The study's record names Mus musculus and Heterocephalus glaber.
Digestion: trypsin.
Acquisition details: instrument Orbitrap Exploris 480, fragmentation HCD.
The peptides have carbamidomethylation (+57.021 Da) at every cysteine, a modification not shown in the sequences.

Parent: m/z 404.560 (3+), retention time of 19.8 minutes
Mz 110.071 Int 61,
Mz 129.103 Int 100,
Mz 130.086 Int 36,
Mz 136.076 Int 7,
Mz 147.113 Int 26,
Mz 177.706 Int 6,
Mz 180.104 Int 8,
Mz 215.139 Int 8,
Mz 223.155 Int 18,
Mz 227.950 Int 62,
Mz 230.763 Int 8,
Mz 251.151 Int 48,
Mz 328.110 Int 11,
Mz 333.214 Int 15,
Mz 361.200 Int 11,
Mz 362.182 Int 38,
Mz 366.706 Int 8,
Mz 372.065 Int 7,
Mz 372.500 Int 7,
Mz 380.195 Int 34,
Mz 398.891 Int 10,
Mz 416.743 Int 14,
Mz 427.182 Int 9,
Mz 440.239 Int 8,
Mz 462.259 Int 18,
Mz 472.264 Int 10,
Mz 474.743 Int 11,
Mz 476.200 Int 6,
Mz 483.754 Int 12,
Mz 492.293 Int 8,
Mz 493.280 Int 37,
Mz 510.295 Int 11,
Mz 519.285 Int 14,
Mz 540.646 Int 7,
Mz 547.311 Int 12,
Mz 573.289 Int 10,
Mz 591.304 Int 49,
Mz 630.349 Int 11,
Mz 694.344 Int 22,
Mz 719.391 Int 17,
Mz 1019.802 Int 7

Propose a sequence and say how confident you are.
HLQ[+0.9840]LKEESVK - 0.99

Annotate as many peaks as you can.
  110.07 immonium H
  129.10 y1-18
  130.09 y1-17
  147.11 y1
  223.16 a2
  251.15 b2
  333.21 y3
  362.18 b3-18
  366.71 b6-18^2
  380.20 b3
  398.89 prec-17^3
  416.74 y7^2
  440.24 b7^2
  462.26 y4
  472.26 y8-18^2
  474.74 b8-18^2
  483.75 b8^2
  493.28 b4
  573.29 y5-18
  591.30 y5
  719.39 y6

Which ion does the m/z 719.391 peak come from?
m/z 719.391 is identified as y6, representing the last 6 residues (KEESVK), charge 1+.

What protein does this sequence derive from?
Atlastin-1 (Atl1, Q8BH66, Mus musculus), residues 391 to 400 (shared; other genes: 2).

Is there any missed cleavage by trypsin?
1, namely after K5.